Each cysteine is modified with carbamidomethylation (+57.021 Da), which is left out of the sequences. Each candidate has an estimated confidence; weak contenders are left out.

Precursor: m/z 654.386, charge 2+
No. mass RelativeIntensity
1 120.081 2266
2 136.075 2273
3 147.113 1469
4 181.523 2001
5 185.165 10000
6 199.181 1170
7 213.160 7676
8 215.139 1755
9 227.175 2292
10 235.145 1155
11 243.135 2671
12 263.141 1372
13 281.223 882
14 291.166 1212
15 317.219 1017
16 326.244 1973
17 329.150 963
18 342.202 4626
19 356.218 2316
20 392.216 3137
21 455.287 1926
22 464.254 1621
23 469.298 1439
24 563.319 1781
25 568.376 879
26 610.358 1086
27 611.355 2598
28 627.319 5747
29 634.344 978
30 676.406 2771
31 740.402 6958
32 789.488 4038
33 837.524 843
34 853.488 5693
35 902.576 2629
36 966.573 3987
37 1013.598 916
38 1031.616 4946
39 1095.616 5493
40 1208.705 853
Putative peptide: VLELLLYM(+15.99)VAK 99%
Mods: oxidation on M8 | Bonds covered: 9 of 10 | Protein's organism: Toxoplasma gondii | Neutral mass: 1306.757 Da | Residues the ladder does not order: V9-A10
Assigned peaks: {"y1": 147.11, "y3": 317.22, "y4": 464.25, "y5": 627.32, "y6": 740.40, "y7": 853.49, "y8": 966.57, "y9": 1095.62, "y10": 1208.71, "b2": 213.16, "b3": 342.20, "b4": 455.29, "b5": 568.38, "y5-CH4SO": 563.32, "y6-CH4SO": 676.41, "y7-CH4SO": 789.49, "y8-CH4SO": 902.58, "y9-CH4SO": 1031.62, "a2": 185.17, "int LL-CO": 199.18, "int LE-CO": 215.14, "int LL": 227.18, "int LE": 243.14, "int LEL": 356.22, "imm Y": 136.08}

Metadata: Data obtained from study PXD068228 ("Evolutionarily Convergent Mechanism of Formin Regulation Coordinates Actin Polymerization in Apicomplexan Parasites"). The analysed material came from Toxoplasma gondii ME49. Conditions of this sample: strain: ME49; extract: in-gel tryptic digest. Cleavage enzyme: trypsin. Data acquired on Orbitrap Eclipse.